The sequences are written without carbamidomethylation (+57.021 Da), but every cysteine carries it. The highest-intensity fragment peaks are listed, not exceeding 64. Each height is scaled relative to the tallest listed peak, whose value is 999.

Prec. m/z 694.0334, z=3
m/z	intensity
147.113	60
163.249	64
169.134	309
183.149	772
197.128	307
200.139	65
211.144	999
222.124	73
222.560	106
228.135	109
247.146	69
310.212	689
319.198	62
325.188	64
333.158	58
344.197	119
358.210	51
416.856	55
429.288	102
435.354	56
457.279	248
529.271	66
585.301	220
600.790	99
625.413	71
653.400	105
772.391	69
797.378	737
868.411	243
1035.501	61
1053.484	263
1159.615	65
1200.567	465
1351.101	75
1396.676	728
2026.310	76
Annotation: y_1 at 147.113; int(PV-CO) at 169.134; int(IP-CO) at 183.149; int(PV) at 197.128; a_3 at 200.139; int(IP) at 211.144; b_3 at 228.135; int(VF) at 247.146; int(PLV) at 310.212; y_3 at 319.198; b_4 at 325.188; int(FGQ) at 333.158; int(VFP) at 344.197; int(PLVF) at 457.279; y_5 at 585.301; y_11^2 at 600.790; int(PLVFPV) at 653.400; y_14^2 at 772.391; y_7 at 797.378; y_8 at 868.411; y_10-H2O at 1035.501; y_10 at 1053.484; y_11 at 1200.567; y_13 at 1396.676
Proposed peptides:
#1 GGIPLVFPVFGQAPDHEATK, probability 99%
Molecular formula: C97H146N24O27
Calculated mass: 2079.0789 Da
Error: -0.3 ppm
Intensity explained: 89%
Bond coverage: 11 of 19
Source protein: Glucose-6-phosphate 1-epimerase (BJF96_g875, A0A2J8CG82)
Residues: 79-98
Protein's organism: Verticillium dahliae
Neutral mass: 2079.078 Da
Order not shown by the fragments: G1-I3, L5-V6, P8-V9, G11-Q12, P14-D15, H16-E17, A18-T19

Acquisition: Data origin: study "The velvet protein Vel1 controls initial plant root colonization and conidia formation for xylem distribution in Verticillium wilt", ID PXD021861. Taxonomy: Verticillium dahliae JR2. Sample details: strain: JR2; material: mycelium; medium: potato dextrose medium; time: 72 h growth; extract: GFP-Trap affinity pull-down. Protease used: trypsin. The experiment used Q Exactive HF as its mass spectrometer. The peak lists were processed by MaxQuant, which moves fragments of known charge to their 1+ m/z.